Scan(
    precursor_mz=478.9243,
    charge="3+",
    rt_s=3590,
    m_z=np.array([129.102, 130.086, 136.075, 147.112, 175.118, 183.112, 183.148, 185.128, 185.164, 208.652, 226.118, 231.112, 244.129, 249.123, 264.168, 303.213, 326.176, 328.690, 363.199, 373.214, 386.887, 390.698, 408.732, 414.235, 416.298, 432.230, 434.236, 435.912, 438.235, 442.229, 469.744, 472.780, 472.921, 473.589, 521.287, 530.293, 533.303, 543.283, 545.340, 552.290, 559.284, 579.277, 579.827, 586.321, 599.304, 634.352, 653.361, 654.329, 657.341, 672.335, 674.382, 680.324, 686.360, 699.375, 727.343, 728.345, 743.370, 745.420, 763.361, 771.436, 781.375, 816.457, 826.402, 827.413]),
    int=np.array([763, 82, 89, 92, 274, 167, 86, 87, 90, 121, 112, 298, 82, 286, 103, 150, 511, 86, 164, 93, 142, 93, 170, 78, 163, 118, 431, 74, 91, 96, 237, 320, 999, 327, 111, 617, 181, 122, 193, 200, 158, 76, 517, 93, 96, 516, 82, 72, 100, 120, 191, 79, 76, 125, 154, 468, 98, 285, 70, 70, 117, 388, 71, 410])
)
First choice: EFVDKAAEEIKR
Probability correct: 0.99
Error: -0.3 ppm; Explained intensity: 44%; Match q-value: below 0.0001; Source protein: Methionine--tRNA ligase (metG, C0CV54); Location: 73-84
Ion assignments:
175.12,y1
208.65,y3^2
244.13,internal-DK
249.12,a2
264.17,y4-18^2
303.21,y2
328.69,y5-18^2
373.21,y6^2
386.89,y10^3
408.73,y7^2
414.24,internal-VDKA
416.30,y3
435.91,y11^3
472.78,y8^2
472.92,precursor-18^3
521.29,y9-18^2
530.29,y9^2
545.34,y4
579.83,y10^2
653.36,y11^2
672.34,b6-18
674.38,y5
743.37,b7-18
745.42,y6
816.46,y7

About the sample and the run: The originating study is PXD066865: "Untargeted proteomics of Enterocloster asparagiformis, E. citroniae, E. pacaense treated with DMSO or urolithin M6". The sample: material: cell lysate; treatment: vehicle (DMSO); time: 4 h. The proteins underwent trypsin digestion. Acquisition was done on Orbitrap Fusion.